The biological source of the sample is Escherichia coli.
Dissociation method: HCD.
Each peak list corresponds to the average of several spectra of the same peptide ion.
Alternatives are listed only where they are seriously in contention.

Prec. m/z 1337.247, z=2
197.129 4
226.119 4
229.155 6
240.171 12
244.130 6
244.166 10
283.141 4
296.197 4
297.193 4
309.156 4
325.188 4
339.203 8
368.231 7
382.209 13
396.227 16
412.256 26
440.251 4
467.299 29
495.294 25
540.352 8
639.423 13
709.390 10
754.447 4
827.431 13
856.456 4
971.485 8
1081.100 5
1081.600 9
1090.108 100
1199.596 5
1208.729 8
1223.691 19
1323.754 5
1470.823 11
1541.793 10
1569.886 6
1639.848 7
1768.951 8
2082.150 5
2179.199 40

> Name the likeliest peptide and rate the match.
AGVPGIPPNSTLVFDVELLDVKPAPK
Confidence: firm, 99%

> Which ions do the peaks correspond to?
1090.108 -> y20^2, 2179.199 -> y20, 467.299 -> a6, 412.256 -> y4, 495.294 -> b6, 1223.691 -> y23^2, 639.423 -> y6, 382.209 -> b5, 1470.823 -> y13, 244.166 -> y2, 1081.600 -> y20-NH3^2, 1208.729 -> y11, 540.352 -> y5, 1569.886 -> y14, 2082.150 -> y19, 1081.100 -> y20-H2O^2, 1323.754 -> y12, 325.188 -> b4, 440.251 -> int DVKP, 297.193 -> y3-H2O, 197.129 -> int VP, 309.156 -> int PPN, 754.447 -> y7

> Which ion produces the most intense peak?
The m/z 1090.108 peak is y20^2, meaning the last 20 residues (PPNSTLVFDVELLDVKPAPK), charge 2+.

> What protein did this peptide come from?
FKBP-type peptidyl-prolyl cis-trans isomerase FkpA (fkpA, P45523), residues 228 to 253.

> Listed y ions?
y2, y4, y5, y6, y7, y11, y12, y13, y14, y19, y20 and y23.

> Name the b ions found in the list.
b4, b5 and b6.